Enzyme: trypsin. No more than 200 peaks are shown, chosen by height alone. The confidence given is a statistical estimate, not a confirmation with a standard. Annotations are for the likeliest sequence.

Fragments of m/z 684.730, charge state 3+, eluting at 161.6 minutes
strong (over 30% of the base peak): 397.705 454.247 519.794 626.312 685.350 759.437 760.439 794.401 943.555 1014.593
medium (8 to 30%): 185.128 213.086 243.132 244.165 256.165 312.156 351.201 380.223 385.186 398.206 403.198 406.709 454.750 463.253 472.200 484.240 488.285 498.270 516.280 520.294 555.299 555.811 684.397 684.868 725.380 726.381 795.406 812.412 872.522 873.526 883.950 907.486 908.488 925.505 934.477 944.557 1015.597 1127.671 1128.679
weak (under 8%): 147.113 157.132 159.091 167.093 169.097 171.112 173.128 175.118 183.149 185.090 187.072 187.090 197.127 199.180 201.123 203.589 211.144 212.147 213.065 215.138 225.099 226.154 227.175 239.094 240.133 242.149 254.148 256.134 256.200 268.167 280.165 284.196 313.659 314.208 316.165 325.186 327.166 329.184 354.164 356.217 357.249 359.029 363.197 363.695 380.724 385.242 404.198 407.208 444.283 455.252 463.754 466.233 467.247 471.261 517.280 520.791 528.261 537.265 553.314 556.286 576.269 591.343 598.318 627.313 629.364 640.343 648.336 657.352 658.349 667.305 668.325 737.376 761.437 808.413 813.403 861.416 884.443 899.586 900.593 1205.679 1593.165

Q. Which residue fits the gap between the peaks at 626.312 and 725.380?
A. For a gap of 99.068, the match is valine (V), with residue mass 99.068.

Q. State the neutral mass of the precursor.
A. By the relation M = (m/z − 1.00728) × 3, M is 2051.168 Da.

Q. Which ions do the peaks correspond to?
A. y1 147.11 | y2 244.17 | y3 357.25 | y4 444.28 | y5 591.34 | y7 759.44 | y7^2 380.22 | y8 872.52 | y9 943.56 | y10 1014.59 | y11 1127.67 | b2 213.09 | b3 312.16 | b5 484.24 | b7 626.31 | b8 725.38 | b9 812.41 | b10 925.51 | y2-18 226.15 | b5-18 466.23 | b6-18 537.27 | b9-18 794.40 | b10-18 907.49 | a2 185.09 | a7 598.32 | LA-28 internal 157.13 | PA internal 169.10 | AV internal 171.11 | VT-28 internal 173.13 | LP-28 internal 183.15 | LA internal 185.13 | IL-28 internal 199.18 | VT internal 201.12 | LP internal 211.14 | IL internal 227.18 | AAV internal 242.15 | LAA internal 256.17 | SIL internal 314.21 | PAF internal 316.17 | SILA internal 385.24 | PAFS internal 403.20 | PAFSL internal 516.28 | y7^2+i 380.72 | PAFS internal+i 404.20 | PAFSL internal+i 517.28 | b7+i 627.31 | b8+i 726.38 | y7+i 760.44 | y7+2i 761.44 | b9-18+i 795.41 | y8+i 873.53 | b10-18+i 908.49 | y9+i 944.56 | y10+i 1015.60 | y11+i 1128.68

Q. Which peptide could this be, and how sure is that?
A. PDVTAAAVSILAALPAFSLPK
Reliability: 0.99

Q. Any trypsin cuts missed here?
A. No.

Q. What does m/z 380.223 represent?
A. The identity of the m/z 380.223 peak is y7^2: the last 7 residues (PAFSLPK), charge 2+.

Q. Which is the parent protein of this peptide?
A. Protein TPLATE (TPLATE, F4J8D3), residues 91 to 111 (not unique: other genes encoding it, 1).

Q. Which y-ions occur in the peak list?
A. y1, y2, y3, y4, y5, y7, y8, y9, y10 and y11.